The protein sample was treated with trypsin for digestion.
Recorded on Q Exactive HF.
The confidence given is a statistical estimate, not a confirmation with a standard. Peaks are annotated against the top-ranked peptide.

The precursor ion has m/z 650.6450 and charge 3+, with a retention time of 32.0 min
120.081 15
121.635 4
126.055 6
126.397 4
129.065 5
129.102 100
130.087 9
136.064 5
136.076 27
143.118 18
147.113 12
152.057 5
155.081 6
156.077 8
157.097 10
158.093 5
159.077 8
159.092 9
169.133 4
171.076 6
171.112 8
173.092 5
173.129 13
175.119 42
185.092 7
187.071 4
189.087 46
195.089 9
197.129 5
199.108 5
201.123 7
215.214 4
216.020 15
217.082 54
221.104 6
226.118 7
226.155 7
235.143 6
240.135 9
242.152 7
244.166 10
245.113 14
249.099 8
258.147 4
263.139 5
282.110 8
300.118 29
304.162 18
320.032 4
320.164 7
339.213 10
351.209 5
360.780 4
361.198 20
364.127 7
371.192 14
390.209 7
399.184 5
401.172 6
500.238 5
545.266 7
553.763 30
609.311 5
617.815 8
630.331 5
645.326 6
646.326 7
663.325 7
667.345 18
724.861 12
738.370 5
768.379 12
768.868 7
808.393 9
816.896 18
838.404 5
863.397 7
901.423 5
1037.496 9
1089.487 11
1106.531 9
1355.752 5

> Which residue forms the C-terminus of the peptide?
Arginine, R.

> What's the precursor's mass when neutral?
Taking the proton mass 1.00728 off the m/z and then multiplying by 3 gives 1948.913 Da.

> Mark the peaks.
175.119 (y(1) +R) | 304.162 (y(2) +E) | 646.326 (y(5) +GRE) | 1106.531 (y(9)) | 553.763 (y(9)++) | 617.815 (y(10)++ +K) | 667.345 (y(11)++ +V) | 724.861 (y(12)++ +D) | 768.379 (y(13)++ +S) | 816.896 (y(14)++ +P) | 217.082 (b(2) +SE) | 158.093 (y(1)-NH3) | 1089.487 (y(9)-NH3) | 609.311 (y(10)-NH3++) | 808.393 (y(14)-NH3++) | 300.118 (b(3)-H2O) | 189.087 (a(2)) | 120.081 (imm(F))

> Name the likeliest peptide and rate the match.
SETPSDVKPSFEGREER
Reliability: almost certain, 99%

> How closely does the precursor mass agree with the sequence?
Using the theoretical m/z of 650.6448, one obtains an error of +0.3 ppm.

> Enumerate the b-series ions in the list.
b2.

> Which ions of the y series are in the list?
y1, y2, y5, y9, y10, y11, y12, y13 and y14.

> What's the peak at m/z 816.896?
The ion y(14)++ gives the peak at m/z 816.896; it corresponds to the last 14 residues (PSDVKPSFEGREER), charge 2+.